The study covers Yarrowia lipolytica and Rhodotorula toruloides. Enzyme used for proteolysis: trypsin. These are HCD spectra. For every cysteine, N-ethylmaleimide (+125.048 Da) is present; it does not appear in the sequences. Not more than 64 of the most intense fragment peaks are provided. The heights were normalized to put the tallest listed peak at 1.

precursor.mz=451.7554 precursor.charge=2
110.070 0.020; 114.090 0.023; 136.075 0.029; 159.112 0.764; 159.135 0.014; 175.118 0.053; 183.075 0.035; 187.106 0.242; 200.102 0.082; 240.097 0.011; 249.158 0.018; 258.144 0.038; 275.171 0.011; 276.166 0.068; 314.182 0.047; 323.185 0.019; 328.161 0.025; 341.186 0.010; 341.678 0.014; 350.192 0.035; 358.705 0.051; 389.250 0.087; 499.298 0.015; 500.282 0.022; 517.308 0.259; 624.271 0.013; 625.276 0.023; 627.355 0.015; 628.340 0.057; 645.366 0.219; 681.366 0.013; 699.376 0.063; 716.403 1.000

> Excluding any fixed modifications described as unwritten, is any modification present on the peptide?
None.

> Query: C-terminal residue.
The residue is arginine (R).

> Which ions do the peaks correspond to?
175.118  y1 +R
276.166  y2 +T
389.250  y3 +L
517.308  y4 +Q
645.366  y5 +Q
323.185  y5++
716.403  y6 +A
358.705  y6++
187.106  b2 +SV
258.144  b3 +A
499.298  y4-H2O
500.282  y4-NH3
628.340  y5-NH3
314.182  y5-H2O++
699.376  y6-NH3
350.192  y6-NH3++
159.112  a2
200.102  internal-AQ
328.161  internal-AQQ

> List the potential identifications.
SVAQQLTR
Certainty: 0.99

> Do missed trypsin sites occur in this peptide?
None were missed.

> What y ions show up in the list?
y1, y2, y3, y4, y5 and y6.

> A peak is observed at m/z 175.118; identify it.
The m/z 175.118 peak is y1, meaning the last residue (R), charge 1+.

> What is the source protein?
Ubiquinone biosynthesis protein coq9 (Rt10032_c03g1659, A0A511KBC8, Rhodotorula toruloides), residues 6 to 13 (other genes whose proteins hold it: 1).